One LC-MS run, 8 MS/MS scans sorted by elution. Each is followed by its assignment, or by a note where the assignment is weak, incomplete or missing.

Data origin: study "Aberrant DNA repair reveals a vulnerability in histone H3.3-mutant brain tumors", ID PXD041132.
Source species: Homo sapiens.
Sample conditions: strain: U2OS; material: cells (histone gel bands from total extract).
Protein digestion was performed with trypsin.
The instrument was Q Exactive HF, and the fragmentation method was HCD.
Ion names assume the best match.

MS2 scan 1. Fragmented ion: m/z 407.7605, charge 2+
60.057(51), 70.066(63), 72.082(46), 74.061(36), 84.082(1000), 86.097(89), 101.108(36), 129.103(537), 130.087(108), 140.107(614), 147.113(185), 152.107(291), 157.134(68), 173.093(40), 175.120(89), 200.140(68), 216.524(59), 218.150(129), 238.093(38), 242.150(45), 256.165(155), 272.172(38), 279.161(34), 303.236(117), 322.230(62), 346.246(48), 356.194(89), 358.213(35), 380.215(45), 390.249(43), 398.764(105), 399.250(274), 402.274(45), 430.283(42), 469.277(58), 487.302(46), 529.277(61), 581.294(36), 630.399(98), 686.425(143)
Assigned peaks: 147.113 y1+; 218.150 y2+; 346.246 y3+; 630.399 y6+; 242.150 b2+; 356.194 b3+; 469.277 b4+; 129.103 y1-H2O+; 130.087 y1-NH3+; 200.140 y2-H2O+; 157.134 a1+; 399.250 precursor-NH3++; 84.082 immonium K-NH3; 86.097 immonium L/I; 101.108 immonium K
Best hit: K(+56.03)GNLKAK, fairly high, 85%
Theoretical neutral mass: 813.5072 Da
Precursor error: -1.0 ppm
Explained intensity: 55%
From protein: Large ribosomal subunit protein eL6 (RPL6, Q02878)

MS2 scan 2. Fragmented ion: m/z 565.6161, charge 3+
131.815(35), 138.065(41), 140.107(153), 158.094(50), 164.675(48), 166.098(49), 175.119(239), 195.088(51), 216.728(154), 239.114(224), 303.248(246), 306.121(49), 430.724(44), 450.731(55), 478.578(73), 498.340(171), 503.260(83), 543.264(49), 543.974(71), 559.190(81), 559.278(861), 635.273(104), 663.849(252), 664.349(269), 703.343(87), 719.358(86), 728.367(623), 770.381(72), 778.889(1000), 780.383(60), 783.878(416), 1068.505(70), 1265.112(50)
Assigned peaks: 175.119 y1+; 503.260 y4+; 703.343 y6+; 663.849 y11++; 728.367 y12++; 778.889 y13++; 239.114 b2+; 158.094 y1-NH3+; 1068.505 y9-NH3+; 719.358 y12-H2O++; 770.381 y13-NH3++; 559.278 precursor-H2O+++; 664.349 y11++ M+1
Best hit: HTEGK(+56.03)PERAEAQER via the M+1 peak, fairly high, 90%
Theoretical neutral mass: 1692.8180 Da
Explained intensity: 66%
From protein: PIN2/TERF1-interacting telomerase inhibitor 1 (PINX1, Q96BK5)

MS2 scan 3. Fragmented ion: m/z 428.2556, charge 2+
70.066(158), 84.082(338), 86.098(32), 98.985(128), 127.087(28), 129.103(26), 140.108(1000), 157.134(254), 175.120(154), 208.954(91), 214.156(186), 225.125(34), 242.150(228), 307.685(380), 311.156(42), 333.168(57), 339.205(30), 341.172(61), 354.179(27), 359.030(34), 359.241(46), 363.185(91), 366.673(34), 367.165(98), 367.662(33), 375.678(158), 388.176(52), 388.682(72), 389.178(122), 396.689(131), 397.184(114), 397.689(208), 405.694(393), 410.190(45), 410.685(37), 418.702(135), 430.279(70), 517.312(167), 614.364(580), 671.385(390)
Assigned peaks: 175.120 y1+; 359.241 y2+; 430.279 y3+; 517.312 y4+; 614.364 y5+; 307.685 y5++; 671.385 y6+; 242.150 b2+; 339.205 b3+; 225.125 b2-NH3+; 157.134 a1+; 214.156 a2+; 70.066 immonium P
Best hit: K(+56.03)GPSAK(+56.03)R, medium, 80%; (+56.03)-KGPSAK(+56.03)R, very low, 10%
From protein: Probable rRNA-processing protein EBP2 (EBNA1BP2, Q99848)

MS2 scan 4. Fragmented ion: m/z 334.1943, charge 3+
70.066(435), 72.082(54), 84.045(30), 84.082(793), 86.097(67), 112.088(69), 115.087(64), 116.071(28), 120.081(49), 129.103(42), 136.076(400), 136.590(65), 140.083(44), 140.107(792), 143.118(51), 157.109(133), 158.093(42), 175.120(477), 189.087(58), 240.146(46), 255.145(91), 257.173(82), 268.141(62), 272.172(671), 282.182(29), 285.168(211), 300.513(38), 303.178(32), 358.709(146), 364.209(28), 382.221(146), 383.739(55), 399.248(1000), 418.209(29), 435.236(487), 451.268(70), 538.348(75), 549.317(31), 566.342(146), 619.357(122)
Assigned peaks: 175.120 y1+; 272.172 y2+; 136.590 y2++; 435.236 y3+; 619.357 y4+; 358.709 y5++; 285.168 b2+; 382.221 b3+; 566.342 b4+; 157.109 y1-H2O+; 158.093 y1-NH3+; 255.145 y2-NH3+; 418.209 y3-NH3+; 268.141 b2-NH3+; 364.209 b3-H2O+; 549.317 b4-NH3+; 257.173 a2+; 538.348 a4+; 282.182 internal-PK(+56.03); 70.066 immonium P; 84.045 immonium Q-NH3; 112.088 immonium R-NH3; 136.076 immonium Y
Best hit: RQPK(+56.03)YPR, fairly high, 90%
Theoretical neutral mass: 999.5614 Da
Precursor error: -0.3 ppm
Explained intensity: 55%
From protein: Large ribosomal subunit protein uL23 (RPL23A, P62750)

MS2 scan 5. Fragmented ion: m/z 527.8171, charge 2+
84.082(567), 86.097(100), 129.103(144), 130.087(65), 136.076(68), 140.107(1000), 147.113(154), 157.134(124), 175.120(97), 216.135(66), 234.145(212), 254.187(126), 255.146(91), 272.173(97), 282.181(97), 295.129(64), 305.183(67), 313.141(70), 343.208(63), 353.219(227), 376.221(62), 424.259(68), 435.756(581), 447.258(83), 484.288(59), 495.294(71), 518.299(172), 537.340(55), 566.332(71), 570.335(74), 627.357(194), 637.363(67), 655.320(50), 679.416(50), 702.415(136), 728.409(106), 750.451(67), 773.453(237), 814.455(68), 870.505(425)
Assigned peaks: 147.113 y1+; 234.145 y2+; 305.183 y3+; 376.221 y4+; 447.258 y5+; 518.299 y6+; 702.415 y7+; 773.453 y8+; 870.505 y9+; 435.756 y9++; 282.181 b2+; 353.219 b3+; 537.340 b4+; 679.416 b6+; 750.451 b7+; 129.103 y1-H2O+; 130.087 y1-NH3+; 216.135 y2-H2O+; 157.134 a1+; 254.187 a2+; 424.259 internal-PAK(+56.03)A; 495.294 internal-PAK(+56.03)AA; 566.332 internal-PAK(+56.03)AAA; 84.082 immonium K-NH3
Best hit: K(+56.03)PAK(+56.03)AAAASK, low, 50%; (+56.03)-KPAK(+56.03)AAAASK, low, 40%
From protein: Histone H1.1 (H1-1, Q02539)

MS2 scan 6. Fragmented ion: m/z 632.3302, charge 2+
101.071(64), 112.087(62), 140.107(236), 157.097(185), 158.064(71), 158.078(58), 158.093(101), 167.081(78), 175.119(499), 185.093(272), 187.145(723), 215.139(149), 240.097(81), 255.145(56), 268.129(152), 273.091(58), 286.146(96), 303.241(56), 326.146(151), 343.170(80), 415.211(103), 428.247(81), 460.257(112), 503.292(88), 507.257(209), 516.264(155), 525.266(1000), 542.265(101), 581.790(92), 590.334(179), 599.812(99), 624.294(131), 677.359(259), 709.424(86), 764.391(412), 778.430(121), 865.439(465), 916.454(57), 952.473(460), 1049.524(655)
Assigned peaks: 175.119 y1+; 503.292 y4+; 677.359 y6+; 764.391 y7+; 865.439 y8+; 952.473 y9+; 1049.524 y10+; 525.266 y10++; 215.139 b2+; 158.093 y1-NH3+; 516.264 y10-H2O++; 187.145 a2+; 157.097 internal-PS-CO; 167.081 internal-PS-H2O; 185.093 internal-PS; 112.087 immonium R-NH3
Best hit: TLPSTSSSGSK(+56.03)R, fairly high, 85%
Theoretical neutral mass: 1262.6466 Da
Precursor error: -0.6 ppm
Explained intensity: 69%
From protein: Nuclear factor 1 C-type (NFIC, P08651)

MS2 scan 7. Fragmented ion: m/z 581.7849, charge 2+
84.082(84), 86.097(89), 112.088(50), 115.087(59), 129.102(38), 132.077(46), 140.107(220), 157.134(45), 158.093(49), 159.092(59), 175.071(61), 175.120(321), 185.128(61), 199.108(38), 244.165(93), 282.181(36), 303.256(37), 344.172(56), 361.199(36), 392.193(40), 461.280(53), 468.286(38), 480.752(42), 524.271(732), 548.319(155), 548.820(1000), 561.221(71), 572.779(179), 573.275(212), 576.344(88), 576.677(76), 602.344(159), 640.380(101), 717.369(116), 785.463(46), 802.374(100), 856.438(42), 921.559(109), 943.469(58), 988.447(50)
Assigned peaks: 175.120 y1+; 361.199 y2+; 602.344 y4+; 717.369 y5+; 480.752 y7++; 524.271 y8++; 561.221 b5+; 802.374 b7+; 988.447 b8+; 158.093 y1-NH3+; 344.172 y2-NH3+; 856.438 y6-NH3+; 943.469 y7-NH3+; 175.071 a2+; 572.779 precursor-H2O++; 573.275 precursor-NH3++; 112.088 immonium R-NH3; 159.092 immonium W
Best hit: DSSRDGK(+56.03)WR, fairly high, 90%
Theoretical neutral mass: 1161.5527 Da
Precursor error: +2.2 ppm
Explained intensity: 48%
From protein: RNA-binding protein 7 (RBM7, Q9Y580)

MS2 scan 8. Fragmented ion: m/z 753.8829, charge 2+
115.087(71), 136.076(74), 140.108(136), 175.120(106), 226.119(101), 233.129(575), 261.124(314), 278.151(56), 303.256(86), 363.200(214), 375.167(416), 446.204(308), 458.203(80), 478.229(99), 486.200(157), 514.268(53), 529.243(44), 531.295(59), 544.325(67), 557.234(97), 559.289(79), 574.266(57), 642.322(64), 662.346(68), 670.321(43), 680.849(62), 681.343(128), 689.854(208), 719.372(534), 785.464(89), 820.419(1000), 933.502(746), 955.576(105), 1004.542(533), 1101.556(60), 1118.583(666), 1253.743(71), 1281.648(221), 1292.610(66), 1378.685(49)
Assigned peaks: 175.120 y1+; 363.200 y3+; 478.229 y4+; 662.346 y5+; 719.372 y6+; 820.419 y7+; 933.502 y8+; 1004.542 y9+; 1118.583 y10+; 1281.648 y11+; 689.854 y12++; 226.119 b3+; 574.266 b6+; 1101.556 y10-NH3+; 680.849 y12-H2O++; 681.343 y12-NH3++; 486.200 b5-NH3+; 557.234 b6-NH3+; 670.321 b7-NH3+; 233.129 internal-PY-CO; 261.124 internal-PY; 375.167 internal-PYN; 446.204 internal-APYN; 559.289 internal-PYNAL; 136.076 immonium Y
Best hit: GAPYNALTGK(+56.03)DSTR, fairly high, 90%
Theoretical neutral mass: 1505.7474 Da
Precursor error: +2.5 ppm
Explained intensity: 86%
From protein: Neudesin (NENF, Q9UMX5)